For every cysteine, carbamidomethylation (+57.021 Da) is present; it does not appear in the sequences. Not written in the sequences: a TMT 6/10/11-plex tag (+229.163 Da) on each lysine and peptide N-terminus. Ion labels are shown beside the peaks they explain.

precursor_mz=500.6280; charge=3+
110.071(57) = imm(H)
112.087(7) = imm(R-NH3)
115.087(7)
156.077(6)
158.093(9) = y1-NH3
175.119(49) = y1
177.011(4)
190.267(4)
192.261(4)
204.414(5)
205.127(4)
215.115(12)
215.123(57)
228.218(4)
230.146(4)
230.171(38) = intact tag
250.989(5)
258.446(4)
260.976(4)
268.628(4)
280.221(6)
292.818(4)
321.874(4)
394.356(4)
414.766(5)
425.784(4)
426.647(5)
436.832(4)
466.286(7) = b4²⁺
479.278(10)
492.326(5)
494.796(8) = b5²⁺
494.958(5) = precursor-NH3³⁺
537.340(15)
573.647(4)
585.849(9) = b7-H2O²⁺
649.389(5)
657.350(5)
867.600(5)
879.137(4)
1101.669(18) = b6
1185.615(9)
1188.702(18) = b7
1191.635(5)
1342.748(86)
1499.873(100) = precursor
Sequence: KQESGISHR (near certain)
Modifications: only the fixed ones
Molecular formula: C58[13C]8H112N18[15N]2O19
Monoisotopic mass: 1498.8622 Da
Precursor mass error: +0.0 ppm
Cleavages seen: 5 of 8
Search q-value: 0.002
Protein match: Regulator of nonsense transcripts 3B (UPF3B, Q9BZI7)
Organism: Homo sapiens
Observed mass: 1498.862 Da

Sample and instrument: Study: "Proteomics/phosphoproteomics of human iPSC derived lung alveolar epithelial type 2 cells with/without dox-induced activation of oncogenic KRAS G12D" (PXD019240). organism=Homo sapiens. Recorded for this sample: strain: iPSC line with NKX2-1 GFP and SFTPC tdTomato reporters; material: iPSC-derived alveolar epithelial type 2 cells; genotype: doxycycline-inducible KRAS G12D in AAVS1; extract: whole proteome; tmt mix: doxycycline vs vehicle. The enzyme used for digestion was trypsin. Data acquired on Q Exactive HF-X. These are deconvoluted peaks, so an ion of higher charge, the precursor included, can appear at its 1+ m/z.